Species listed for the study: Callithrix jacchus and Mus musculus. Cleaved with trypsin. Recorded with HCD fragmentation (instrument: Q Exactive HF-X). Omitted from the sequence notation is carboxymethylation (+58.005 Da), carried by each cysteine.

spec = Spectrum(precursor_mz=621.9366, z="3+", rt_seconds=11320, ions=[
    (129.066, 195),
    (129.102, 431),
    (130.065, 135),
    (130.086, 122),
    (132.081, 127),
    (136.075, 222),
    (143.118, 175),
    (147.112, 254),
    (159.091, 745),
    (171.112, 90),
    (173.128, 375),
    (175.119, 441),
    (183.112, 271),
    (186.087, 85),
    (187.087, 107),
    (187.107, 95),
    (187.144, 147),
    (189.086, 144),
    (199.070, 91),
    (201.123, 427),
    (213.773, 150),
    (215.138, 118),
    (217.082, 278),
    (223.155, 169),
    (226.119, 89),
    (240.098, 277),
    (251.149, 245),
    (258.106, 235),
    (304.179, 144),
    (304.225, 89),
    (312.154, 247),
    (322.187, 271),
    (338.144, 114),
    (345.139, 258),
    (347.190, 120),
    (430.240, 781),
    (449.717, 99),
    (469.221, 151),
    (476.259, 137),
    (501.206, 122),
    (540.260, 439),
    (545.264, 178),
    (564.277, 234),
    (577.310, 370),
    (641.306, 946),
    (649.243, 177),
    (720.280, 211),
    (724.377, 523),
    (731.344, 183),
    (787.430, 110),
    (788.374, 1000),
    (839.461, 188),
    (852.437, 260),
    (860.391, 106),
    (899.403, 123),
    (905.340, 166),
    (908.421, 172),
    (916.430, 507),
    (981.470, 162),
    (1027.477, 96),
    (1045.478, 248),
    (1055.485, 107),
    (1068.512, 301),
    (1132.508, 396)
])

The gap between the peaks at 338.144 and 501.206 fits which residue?
Gap 163.062: tyrosine (Y), residue mass 163.063.

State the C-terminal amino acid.
Arginine, R.

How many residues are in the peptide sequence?
The peptide has 16 residues.

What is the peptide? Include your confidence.
AEHYMASDVEWDPTGR
Certainty: almost certain
Lower-ranked matches: none close

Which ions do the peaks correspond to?
y4 430.240
imm W 159.091
y1 175.119
imm Y 136.075
y6 731.344
y5 545.264
b8 905.340
b4 501.206
b3 338.144
y7 860.391

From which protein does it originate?
Eukaryotic translation initiation factor 3 subunit B (Eif3b, Q8JZQ9, Mus musculus), residues 638 to 653; number of other genes with the same peptide: 1.

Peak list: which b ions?
b3, b4 and b8.

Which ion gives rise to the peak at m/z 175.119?
At m/z 175.119 the ion is y1, which denotes the last residue (R), charge 1+.

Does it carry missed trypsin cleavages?
Missed cleavages: none.